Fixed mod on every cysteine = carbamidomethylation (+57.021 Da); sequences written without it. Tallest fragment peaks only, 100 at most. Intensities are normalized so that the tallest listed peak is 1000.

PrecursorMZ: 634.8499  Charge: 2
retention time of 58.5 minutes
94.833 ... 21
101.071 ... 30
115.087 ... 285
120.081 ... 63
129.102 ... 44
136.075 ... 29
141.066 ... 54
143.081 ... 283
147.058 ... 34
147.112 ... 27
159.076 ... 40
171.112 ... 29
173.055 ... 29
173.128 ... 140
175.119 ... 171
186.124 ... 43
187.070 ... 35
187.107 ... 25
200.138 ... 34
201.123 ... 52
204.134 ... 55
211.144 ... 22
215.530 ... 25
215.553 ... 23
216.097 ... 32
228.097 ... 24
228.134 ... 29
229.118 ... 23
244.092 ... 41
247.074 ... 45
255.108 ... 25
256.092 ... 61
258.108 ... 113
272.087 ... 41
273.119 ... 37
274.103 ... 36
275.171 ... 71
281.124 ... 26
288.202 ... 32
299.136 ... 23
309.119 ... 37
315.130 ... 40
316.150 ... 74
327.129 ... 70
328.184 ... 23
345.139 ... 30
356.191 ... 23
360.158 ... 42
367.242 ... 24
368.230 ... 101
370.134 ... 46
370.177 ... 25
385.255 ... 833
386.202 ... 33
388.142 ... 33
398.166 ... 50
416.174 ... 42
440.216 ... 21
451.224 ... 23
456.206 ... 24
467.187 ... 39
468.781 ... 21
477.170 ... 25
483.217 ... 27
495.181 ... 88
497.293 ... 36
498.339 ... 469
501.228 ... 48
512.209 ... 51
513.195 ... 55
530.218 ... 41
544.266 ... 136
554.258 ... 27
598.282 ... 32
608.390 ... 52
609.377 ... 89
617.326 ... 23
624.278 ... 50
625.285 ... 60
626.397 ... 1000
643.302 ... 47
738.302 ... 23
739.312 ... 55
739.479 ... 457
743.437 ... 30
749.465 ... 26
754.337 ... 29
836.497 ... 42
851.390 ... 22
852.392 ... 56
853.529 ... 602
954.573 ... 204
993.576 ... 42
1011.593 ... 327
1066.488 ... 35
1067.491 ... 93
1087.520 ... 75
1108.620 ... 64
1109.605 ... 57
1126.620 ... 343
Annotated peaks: y1 = 175.119, y2 = 288.202, y3 = 385.255, y4 = 498.339, y5 = 626.397, y6 = 739.479, y7 = 853.529, y8 = 954.573, y9 = 1011.593, y10 = 1126.620, b2 = 143.081, b3 = 258.108, b4 = 315.130, b5 = 416.174, b6 = 530.218, b7 = 643.302, y3-H2O = 367.242, y3-NH3 = 368.230, y5-NH3 = 609.377, y7-NH3 = 836.497, y8-H2O²⁺ = 468.781, y9-H2O = 993.576, y9-H2O²⁺ = 497.293, b5-H2O = 398.166, b6-H2O = 512.209, b6-NH3 = 513.195, b8-NH3 = 754.337, a2 = 115.087, int GT-H2O = 141.066, int GT = 159.076, int DG = 173.055, int AD = 187.070, int NI-CO = 200.138, int LP = 211.144, int TN = 216.097, int NI = 228.134, int ADG = 244.092, int GTN-H2O = 255.108, int DGT-H2O = 256.092, int GTN = 273.119, int DGT = 274.103, int ADGT = 345.139, int NIQ = 356.191, int GTNI = 386.202, imm. Q = 101.071
Proposed sequence: AADGTNIQLPLR, probability 0.99
Mods: none
Chemical formula: C54H93N17O18
Monoisotopic mass: 1267.6884 Da
Intensity explained: 73%
Bond coverage: 10 of 11
Neutral mass: 1267.685 Da
Order taken from the database: none

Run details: The sample analysed here came from Segatella baroniae B14. Sample details: strain: B14; material: cells; medium: M2-B. Digested with trypsin. Note that the data were acquired on Q Exactive HF with HCD fragmentation.